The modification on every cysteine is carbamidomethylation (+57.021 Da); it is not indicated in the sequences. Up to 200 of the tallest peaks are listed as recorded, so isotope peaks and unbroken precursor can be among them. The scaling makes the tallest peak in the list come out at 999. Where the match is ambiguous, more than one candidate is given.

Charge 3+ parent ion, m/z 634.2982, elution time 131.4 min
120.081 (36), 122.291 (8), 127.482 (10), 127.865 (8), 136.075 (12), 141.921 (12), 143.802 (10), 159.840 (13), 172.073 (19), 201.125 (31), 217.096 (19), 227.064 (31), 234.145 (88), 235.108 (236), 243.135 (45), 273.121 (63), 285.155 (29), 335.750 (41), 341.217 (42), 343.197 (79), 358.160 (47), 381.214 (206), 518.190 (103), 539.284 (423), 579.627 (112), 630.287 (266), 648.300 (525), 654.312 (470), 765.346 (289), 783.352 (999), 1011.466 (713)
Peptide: DFTGNLIEDIEDGTFSK
Confidence in the match: probable
Monoisotopic mass: 1899.8738 Da; Intensity explained: 92%; Bond coverage: 7 of 16; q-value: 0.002; Source protein: Mimecan (OGN, P20774); Organism: Homo sapiens; Neutral mass: 1899.873 Da; Residues the ladder does not order: D1-L6, I7-E8, D9-I10, G13-T14, S16-K17
Peak annotations: 234.145 (y2), 381.214 (y3), 539.284 (y5), 654.312 (y6), 783.352 (y7), 1011.466 (y9), 648.300 (b6), 765.346 (y7-H2O), 518.190 (b5-NH3), 630.287 (b6-H2O), 235.108 (a2), 172.073 (int(GN)), 243.135 (int(IE)), 273.121 (int(TGN)), 285.155 (int(GNL)), 341.217 (int(NLI)), 358.160 (int(IED)), 120.081 (imm(F))

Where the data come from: The sample analysed here came from Homo sapiens. Sample conditions: clinical group: ovarian cancer metastasis; extract: ECM enrichment, urea solubilization, trypsin digest. Proteins were digested with trypsin. Source instrument: Q Exactive.